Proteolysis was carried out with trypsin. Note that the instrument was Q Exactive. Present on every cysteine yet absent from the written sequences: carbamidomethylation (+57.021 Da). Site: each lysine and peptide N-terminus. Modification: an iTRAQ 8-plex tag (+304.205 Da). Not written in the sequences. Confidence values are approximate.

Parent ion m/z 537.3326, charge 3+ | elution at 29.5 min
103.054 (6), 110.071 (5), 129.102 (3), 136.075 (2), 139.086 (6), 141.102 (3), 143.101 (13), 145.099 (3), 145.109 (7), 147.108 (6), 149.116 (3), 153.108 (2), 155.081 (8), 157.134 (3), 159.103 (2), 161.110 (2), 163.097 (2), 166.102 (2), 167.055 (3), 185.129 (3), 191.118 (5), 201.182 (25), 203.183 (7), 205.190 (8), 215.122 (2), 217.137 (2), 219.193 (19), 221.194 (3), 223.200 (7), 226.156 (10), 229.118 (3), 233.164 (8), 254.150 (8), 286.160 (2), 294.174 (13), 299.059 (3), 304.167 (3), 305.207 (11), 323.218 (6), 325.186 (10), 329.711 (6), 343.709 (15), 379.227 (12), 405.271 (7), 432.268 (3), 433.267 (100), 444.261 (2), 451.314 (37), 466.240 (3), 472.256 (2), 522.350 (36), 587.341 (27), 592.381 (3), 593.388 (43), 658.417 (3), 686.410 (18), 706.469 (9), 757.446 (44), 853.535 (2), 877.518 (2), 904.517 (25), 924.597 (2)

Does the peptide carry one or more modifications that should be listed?
No modifications to list.

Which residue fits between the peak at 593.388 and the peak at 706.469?
Peak-to-peak difference 113.081; matches leucine or isoleucine (L/I), residue mass 113.084.

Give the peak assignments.
y(1)+ at 451.31, y(2)+ at 522.35, y(3)+ at 593.39, y(4)+ at 706.47, y(5)+ at 853.54, b(1)+ at 433.27, b(3)+ at 587.34, b(4)+ at 686.41, b(5)+ at 757.45, b(6)+ at 904.52, a(1)+ at 405.27, a(4)+ at 658.42, int PG at 155.08, int IA-CO at 157.13, int IA at 185.13, int PGV at 254.15, int PGVA at 325.19

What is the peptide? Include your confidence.
QPGVAFIAAK (prob. 99%)

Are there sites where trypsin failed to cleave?
No, none.

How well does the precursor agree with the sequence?
-3.3 ppm, based on a calculated m/z of 537.3344.

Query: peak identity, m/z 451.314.
Peak at m/z 451.314, assigned y(1)+: the last residue (K), charge 1+.